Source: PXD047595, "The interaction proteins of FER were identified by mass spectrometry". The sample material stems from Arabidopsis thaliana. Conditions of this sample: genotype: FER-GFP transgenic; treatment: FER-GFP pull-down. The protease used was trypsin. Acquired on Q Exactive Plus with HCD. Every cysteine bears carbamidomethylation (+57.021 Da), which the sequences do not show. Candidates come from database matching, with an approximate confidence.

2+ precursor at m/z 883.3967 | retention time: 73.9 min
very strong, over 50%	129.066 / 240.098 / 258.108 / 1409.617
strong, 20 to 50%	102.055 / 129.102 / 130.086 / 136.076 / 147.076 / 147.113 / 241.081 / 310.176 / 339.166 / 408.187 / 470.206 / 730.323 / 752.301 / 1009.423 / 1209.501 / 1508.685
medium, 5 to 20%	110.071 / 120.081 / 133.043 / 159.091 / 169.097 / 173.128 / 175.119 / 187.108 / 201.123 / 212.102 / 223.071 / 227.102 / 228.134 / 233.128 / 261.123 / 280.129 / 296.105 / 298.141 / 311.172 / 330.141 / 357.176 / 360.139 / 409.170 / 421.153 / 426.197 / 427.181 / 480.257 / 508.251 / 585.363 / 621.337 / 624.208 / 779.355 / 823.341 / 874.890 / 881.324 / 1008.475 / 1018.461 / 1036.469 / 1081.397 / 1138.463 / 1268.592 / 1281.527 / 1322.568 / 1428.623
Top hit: EQVSLAEWAPYCYK with a sodium ion in place of a proton (+21.982 Da) (unlocalised)
Est. probability: 0.90
Neutral mass: 1764.779 Da
Peak assignments: 258.108: b2 | 240.098: b2-18 | 1409.617: y11 | 136.076: immonium Y | 1209.501: y9 | 147.113: y1 | 129.102: y1-18 | 310.176: y2 | 130.086: y1-17 | 339.166: b3-18 | 102.055: a1 | 470.206: y3 | 1508.685: y12 | 241.081: b2-17 | 730.323: y5 | 426.197: b4-18 | 1008.475: a9 | 1138.463: y8 | 133.043: immonium C(cam) | 169.097: internal AP | 1036.469: b9 | 427.181: b4-17 | 357.176: b3 | 421.153: internal PYC | 223.071: internal AE[Cation:Na] | 779.355: b7 | 233.128: internal PY-28 | 201.123: internal SL | 159.091: immonium W | 187.108: internal VS | 874.890: p-17(2+) | 1018.461: b9-18 | 173.128: internal SL-28 | 228.134: internal QV | 261.123: internal PY